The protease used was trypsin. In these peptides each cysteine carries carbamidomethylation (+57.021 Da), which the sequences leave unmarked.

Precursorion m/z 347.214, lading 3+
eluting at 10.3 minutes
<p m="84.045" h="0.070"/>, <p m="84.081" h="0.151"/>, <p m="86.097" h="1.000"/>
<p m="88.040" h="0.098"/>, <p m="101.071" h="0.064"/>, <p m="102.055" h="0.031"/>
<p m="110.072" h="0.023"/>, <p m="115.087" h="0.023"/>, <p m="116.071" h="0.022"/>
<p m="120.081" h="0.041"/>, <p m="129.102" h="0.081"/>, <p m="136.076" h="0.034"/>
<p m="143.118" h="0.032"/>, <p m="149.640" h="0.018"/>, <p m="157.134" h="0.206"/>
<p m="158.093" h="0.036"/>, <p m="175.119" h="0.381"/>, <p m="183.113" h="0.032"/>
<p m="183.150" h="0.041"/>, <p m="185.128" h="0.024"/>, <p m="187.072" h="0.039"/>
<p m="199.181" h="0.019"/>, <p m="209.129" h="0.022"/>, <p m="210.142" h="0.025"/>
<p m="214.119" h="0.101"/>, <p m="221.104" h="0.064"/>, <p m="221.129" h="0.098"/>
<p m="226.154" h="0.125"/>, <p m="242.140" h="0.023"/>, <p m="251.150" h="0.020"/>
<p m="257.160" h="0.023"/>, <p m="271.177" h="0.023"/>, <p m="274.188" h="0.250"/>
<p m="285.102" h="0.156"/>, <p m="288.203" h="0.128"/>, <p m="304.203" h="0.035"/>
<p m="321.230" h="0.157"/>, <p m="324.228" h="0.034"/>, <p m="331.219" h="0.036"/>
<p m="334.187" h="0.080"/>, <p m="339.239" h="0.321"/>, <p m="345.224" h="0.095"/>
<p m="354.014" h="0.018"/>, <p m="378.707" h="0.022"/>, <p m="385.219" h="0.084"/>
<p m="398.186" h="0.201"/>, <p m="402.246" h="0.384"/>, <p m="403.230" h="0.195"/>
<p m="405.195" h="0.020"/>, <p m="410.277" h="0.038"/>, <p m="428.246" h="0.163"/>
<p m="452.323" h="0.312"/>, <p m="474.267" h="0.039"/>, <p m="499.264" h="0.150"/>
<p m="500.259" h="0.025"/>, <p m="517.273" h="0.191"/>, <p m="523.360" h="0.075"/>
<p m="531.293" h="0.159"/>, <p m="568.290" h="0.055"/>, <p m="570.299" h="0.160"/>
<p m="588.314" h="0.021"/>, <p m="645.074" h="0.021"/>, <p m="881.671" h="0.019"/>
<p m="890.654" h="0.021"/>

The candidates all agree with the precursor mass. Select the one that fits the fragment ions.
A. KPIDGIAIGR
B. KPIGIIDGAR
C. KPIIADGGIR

Answer: C, KPIIADGGIR.

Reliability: very high
What each peak is:
ion	m/z
immonium K-NH3	84.081
immonium L/I	86.097
immonium D	88.040
internal IA-CO	157.134
y1-NH3	158.093
y1	175.119
internal IA	185.128
internal AD	187.072
b2-NH3	209.129
b2	226.154
y2-NH3	271.177
y2	288.203
b3-H2O	321.230
internal PII	324.228
b3	339.239
y3	345.224
y4-NH3	385.219
y4	402.246
b4	452.323
y5-H2O	499.264
y5	517.273
b5	523.360
y6-H2O	570.299
y6	588.314
Probably mixed in: M(+15.99)HLLGAEVR, 3+, precursor 347.86. Ions: y2 274.188, b2 285.102, b3 398.186, y3 403.230, y4 474.267, y5 531.293, b5 568.290